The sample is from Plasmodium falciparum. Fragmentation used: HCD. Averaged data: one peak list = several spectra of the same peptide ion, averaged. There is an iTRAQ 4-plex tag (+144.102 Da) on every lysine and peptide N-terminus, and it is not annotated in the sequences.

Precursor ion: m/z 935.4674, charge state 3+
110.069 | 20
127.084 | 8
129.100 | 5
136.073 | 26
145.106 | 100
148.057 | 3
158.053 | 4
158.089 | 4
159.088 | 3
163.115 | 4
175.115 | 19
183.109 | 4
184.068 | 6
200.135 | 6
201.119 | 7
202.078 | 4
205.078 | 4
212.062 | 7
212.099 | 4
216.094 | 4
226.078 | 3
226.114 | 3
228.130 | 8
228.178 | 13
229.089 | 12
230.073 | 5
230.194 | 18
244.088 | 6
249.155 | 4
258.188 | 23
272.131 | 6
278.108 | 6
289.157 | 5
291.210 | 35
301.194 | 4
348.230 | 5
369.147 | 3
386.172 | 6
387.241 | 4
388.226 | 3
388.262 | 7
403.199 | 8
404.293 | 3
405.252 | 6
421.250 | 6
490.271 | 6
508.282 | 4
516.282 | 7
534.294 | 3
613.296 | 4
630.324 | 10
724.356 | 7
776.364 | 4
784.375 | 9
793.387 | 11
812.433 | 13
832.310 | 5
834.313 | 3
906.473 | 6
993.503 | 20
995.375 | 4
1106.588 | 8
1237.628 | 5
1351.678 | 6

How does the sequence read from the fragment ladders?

At charge 3+, a precursor m/z of 935.4674 gives a neutral mass of 2803.380 Da.

y series, read from the C-terminus, beginning at water plus a proton (19.018):
y1 175.115: +156.097 = R
y2 289.157: +114.042 = N
y3 403.199: +114.042 = N
y4 516.282: +113.083 = L/I
y5 630.324: +114.042 = N
y6 793.387: +163.063 = Y
y7 906.473: +113.086 = L/I
y8 993.503: +87.030 = S
y9 1106.588: +113.085 = L/I
y10 1237.628: +131.040 = M
y11 1351.678: +114.050 = N
The gap from the last y ion to the whole peptide (MH+) is 1452.71, which corresponds to an unresolved gap

b-ion ladder, read starting at the N-terminus, from a single proton (1.007):
b1 258.188: +257.181 = L/I with the terminal +144.10
b2 421.250: +163.062 = Y
b3 508.282: +87.032 = S
b5 724.356: +216.074 = a gap that fits C + L/I, or D + T, or E + S (order open)

Given the precursor mass, the b ion at 724.356 and the y ion at 1351.678 break bonds that are 729.36 apart: an unresolved gap

The steps fix LYS[216.074][729.36]NMLSLYNLNNR, where a mass stands for residues that they leave open. Mass does not tell L from I, so L stands for either.

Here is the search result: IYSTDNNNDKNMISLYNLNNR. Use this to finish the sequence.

- TD: calculated 216.075, observed 216.074
- NNNDK(itraq4): calculated 729.353, observed 729.36
Total: 2803.380 Da calculated, 2803.380 Da from the precursor.

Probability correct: 0.99
Peak identities: 136.073 -> immonium Y, 145.106 -> whole tag, 158.089 -> y1-NH3, 175.115 -> y1, 183.109 -> internal-IS-H2O, 200.135 -> internal-NL-CO, 201.119 -> internal-IS, 202.078 -> internal-DN-CO, 228.130 -> internal-NL, 229.089 -> internal-NN, 230.073 -> internal-DN, 230.194 -> a1, 258.188 -> b1, 272.131 -> y2-NH3, 278.108 -> internal-YN, 289.157 -> y2, 386.172 -> y3-NH3, 387.241 -> internal-KN, 388.226 -> internal-DK, 403.199 -> y3, 421.250 -> b2, 490.271 -> b3-H2O, 508.282 -> b3, 516.282 -> y4, 613.296 -> y5-NH3, 630.324 -> y5, 724.356 -> b5, 776.364 -> y6-NH3, 784.375 -> b11++, 793.387 -> y6, 812.433 -> y12++, 906.473 -> y7, 993.503 -> y8, 1106.588 -> y9, 1237.628 -> y10, 1351.678 -> y11